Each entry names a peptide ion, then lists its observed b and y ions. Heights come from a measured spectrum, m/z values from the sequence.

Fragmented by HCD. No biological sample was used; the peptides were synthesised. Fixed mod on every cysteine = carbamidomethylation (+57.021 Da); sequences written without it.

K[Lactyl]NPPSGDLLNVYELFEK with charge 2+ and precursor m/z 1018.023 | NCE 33
147.113   100 = y1 / 315.166   73 = b2 / 860.943   52 = y15++ /
276.155   39 = y2 / 423.224   33 = y3 / 536.308   32 = y4 /
828.414   30 = y6 / 665.350   22 = y5 / 1154.609   21 = y9 /
412.219   21 = b3 / 1041.525   18 = y8

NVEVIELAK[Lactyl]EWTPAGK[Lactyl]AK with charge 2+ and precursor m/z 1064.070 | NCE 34
643.377   100 = y6 / 343.161   74 = b3 / 214.119   47 = b2 /
442.230   47 = b4 / 147.113   39 = y1 / 744.425   36 = y7 /
218.150   32 = y2 / 475.287   29 = y4 / 1259.663   27 = y10 /
1059.547   26 = y9

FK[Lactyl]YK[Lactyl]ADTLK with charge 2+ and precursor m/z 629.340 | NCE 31
348.192   100 = b2 / 910.488   29 = y7 / 147.113   9 = y1 /
511.255   9 = b3 / 1110.604   9 = y8 / 547.309   8 = y5 /
747.425   5 = y6 / 476.271   4 = y4 / 260.197   4 = y2 /
711.371   3 = b4 / 455.748   2 = y7++ / 782.408   2 = b5 /
361.245   2 = y3 / 274.158   1 = y5++

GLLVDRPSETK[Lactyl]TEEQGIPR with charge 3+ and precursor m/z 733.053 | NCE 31
272.172   100 = y2 / 957.482   77 = y16++ / 929.469   53 = y8 /
284.197   44 = b3 / 171.113   43 = b2 / 907.948   41 = y15++ /
442.277   36 = y4 / 1014.024   34 = y17++ / 828.421   30 = y7 /
699.378   27 = y6 / 570.336   27 = y5 / 967.521   18 = b9 /
175.119   17 = y1 / 850.434   13 = y14++ / 1068.568   13 = b10 /
654.393   12 = b6 / 385.256   8 = y3 / 1268.684   7 = b11 /
685.370   7 = b12++ / 906.952   7 = b16++ / 1369.732   6 = b12 /
634.846   4 = b11++ / 1129.585   4 = y9 / 383.265   3 = b4 /
465.238   2 = y8++ / 1230.632   2 = y10 / 772.384   2 = y13++ /
749.891   2 = b13++ / 1812.897   2 = b16 / 1070.566   2 = y18++ /
838.478   2 = b8 / 1543.760   1 = y13 / 963.494   1 = b17++ /
350.193   1 = y6++ / 723.857   1 = y12++ / 565.296   1 = y9++ /
615.820   1 = y10++ / 1446.707   1 = y12 / 814.412   1 = b14++ /
285.672   1 = y5++ / 1627.817   1 = b14

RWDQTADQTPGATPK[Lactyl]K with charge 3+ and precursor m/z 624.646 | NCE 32
770.441   100 = y7 / 385.724   82 = y7++ / 444.282   40 = y3 /
147.113   35 = y1 / 873.385   35 = b7 / 758.358   34 = b6 /
687.321   31 = b5 / 673.388   28 = y6 / 545.329   24 = y4 /
1102.491   24 = b9 / 458.215   23 = b3 / 586.273   16 = b4 /
871.488   15 = y8 / 1001.444   13 = b8 / 437.196   12 = b7++ /
501.225   7 = b8++ / 347.229   6 = y2 / 343.188   5 = b2 /
616.366   5 = y5 / 436.248   5 = y8++ / 664.305   5 = b12++ /
551.749   2 = b9++ / 500.277   2 = y9++ / 337.198   1 = y6++

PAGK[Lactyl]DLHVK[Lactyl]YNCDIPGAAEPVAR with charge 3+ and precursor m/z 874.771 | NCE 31
867.468   100 = y9 / 434.238   36 = y9++ / 175.119   33 = y1 /
442.277   23 = y4 / 770.416   23 = y8 / 642.357   17 = y6 /
541.262   15 = b5 / 791.405   12 = b7 / 226.119   12 = b3 /
890.473   11 = b8 / 1090.589   10 = b9 / 545.798   10 = b9++ /
684.351   9 = b11++ / 169.097   9 = b2 / 426.235   9 = b4 /
571.320   8 = y5 / 1095.579   6 = y11 / 713.394   6 = y7 /
980.552   5 = y10 / 1253.652   4 = b10 / 1139.544   4 = b20++ /
1224.597   3 = b22++ / 654.346   3 = b6 / 490.780   3 = y10++ /
627.330   3 = b10++ / 1199.097   2 = y20++ / 926.949   2 = b15++ /
246.156   2 = y2 / 1026.496   1 = b18++ / 385.711   1 = y8++ /
1367.695   1 = b11 / 766.862   1 = y14++

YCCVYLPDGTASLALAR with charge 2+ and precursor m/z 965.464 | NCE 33
1071.579   100 = y11 / 859.500   32 = y9 / 1347.727   26 = y13 /
1184.663   22 = y12 / 324.101   14 = b2 / 175.119   14 = y1 /
484.132   14 = b3 / 583.200   8 = b4 / 1446.795   5 = y14 /
1606.826   5 = y15 / 974.527   4 = y10 / 430.277   2 = y4 /
701.430   2 = y7 / 246.156   2 = y2 / 630.393   2 = y6 /
359.240   2 = y3 / 746.264   1 = b5 / 802.478   1 = y8 /
536.293   1 = y11++ / 543.361   1 = y5

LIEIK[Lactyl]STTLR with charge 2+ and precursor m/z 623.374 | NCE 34
1019.573   100 = y8 / 777.446   55 = y6 / 577.330   52 = y5 /
890.531   43 = y7 / 227.175   29 = b2 / 175.119   21 = y1 /
356.218   18 = b3 / 490.298   10 = y4 / 1132.657   6 = y9 /
389.227   6 = y6++ / 288.203   5 = y2 / 389.251   4 = y3 /
445.769   3 = y7++ / 958.546   1 = b8 / 469.302   1 = b4

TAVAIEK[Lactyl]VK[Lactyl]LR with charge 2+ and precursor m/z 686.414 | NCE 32
173.092   100 = b2 / 916.546   97 = y6 / 175.119   78 = y1 /
1100.667   73 = y8 / 1029.630   71 = y7 / 272.160   68 = b3 /
343.198   61 = b4 / 787.504   43 = y5 / 587.388   33 = y4 /
488.319   30 = y3 / 288.203   20 = y2 / 515.319   10 = y7++ /
1199.736   9 = y9 / 585.324   7 = b6 / 456.282   6 = b5 /
785.440   4 = b7 / 394.255   3 = y5++ / 458.777   2 = y6++ /
635.890   1 = y10++ / 1270.773   1 = y10 / 1084.625   1 = b9

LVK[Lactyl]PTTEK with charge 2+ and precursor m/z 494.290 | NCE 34
575.304   100 = y5 / 775.420   70 = y6 / 147.113   42 = y1 /
377.203   18 = y3 / 413.276   14 = b3 / 478.251   14 = y4 /
213.160   13 = b2 / 874.488   13 = y7 / 388.213   10 = y6++ /
276.155   9 = y2 / 437.748   5 = y7++